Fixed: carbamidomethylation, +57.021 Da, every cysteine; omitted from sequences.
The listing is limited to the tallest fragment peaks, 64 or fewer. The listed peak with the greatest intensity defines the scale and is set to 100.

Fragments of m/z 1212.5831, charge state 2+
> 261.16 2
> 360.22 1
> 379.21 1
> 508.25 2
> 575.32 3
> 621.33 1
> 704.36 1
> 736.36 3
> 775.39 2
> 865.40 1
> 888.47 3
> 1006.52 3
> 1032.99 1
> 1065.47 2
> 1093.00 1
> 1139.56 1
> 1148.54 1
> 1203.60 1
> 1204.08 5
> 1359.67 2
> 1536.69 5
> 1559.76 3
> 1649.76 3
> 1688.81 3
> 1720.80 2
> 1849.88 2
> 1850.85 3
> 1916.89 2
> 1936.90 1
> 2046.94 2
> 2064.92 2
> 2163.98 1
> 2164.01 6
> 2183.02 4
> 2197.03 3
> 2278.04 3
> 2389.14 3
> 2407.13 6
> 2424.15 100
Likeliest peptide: LQHELDEAEERADIAESQVNK - tentative, 60% / IQHELDEAEERADIAESQVNK - tentative, 40%
Measured neutral mass: 2423.152 Da
Peak identities for the leading candidate: y2 (261.16) | y3 (360.22) | b3 (379.21) | b4 (508.25) | y5 (575.32) | b5 (621.33) | y6 (704.36) | b6 (736.36) | y7 (775.39) | b7 (865.40) | y8 (888.47) | b18++ (1032.99) | b9 (1065.47) | p-NH3++ (1204.08) | y12 (1359.67) | b13 (1536.69) | y14 (1559.76) | b14 (1649.76) | y15 (1688.81) | b15 (1720.80) | b16 (1849.88) | y17 (1916.89) | b17 (1936.90) | b18-H2O (2046.94) | b18 (2064.92) | b19 (2164.01) | y19 (2183.02) | b20 (2278.04) | p (2424.15)

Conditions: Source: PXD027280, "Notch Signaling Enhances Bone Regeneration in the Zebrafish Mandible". The biological source of the sample is Danio rerio. The digesting enzyme was trypsin. Mass spectrometer: Q Exactive HF. These are deconvoluted peaks, so an ion of higher charge, the precursor included, can appear at its 1+ m/z.